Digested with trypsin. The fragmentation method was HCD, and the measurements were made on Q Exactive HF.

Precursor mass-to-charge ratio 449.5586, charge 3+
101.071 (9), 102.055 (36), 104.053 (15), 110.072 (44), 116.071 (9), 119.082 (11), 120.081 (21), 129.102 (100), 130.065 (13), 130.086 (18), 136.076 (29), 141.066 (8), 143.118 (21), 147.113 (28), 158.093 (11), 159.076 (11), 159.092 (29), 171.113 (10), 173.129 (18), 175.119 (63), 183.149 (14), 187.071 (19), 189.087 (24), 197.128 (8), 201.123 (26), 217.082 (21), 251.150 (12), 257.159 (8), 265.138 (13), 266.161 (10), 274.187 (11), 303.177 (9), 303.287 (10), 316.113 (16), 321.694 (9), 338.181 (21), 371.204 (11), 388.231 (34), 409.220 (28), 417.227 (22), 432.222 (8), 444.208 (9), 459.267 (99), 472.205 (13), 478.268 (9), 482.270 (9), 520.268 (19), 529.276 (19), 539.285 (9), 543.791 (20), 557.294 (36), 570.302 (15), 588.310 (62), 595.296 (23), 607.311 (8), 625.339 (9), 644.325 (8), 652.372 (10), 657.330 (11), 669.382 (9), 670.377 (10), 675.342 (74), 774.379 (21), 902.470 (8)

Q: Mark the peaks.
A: 175.119 = y1; 409.220 = y3; 595.296 = y4; 201.123 = b2; 338.181 = b3; 158.093 = y1-NH3; 173.129 = a2; 101.071 = Q immonium; 110.072 = H immonium; 136.076 = Y immonium; 159.092 = W immonium

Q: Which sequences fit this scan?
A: TVHTQGQWAYR
Probability correct: 85%
Also possible: DLQLQC(+57.02)EANVR selected as M+1 (confidence 5%)
Another sequence also explains some of the peaks.

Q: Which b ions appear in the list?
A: b2 and b3.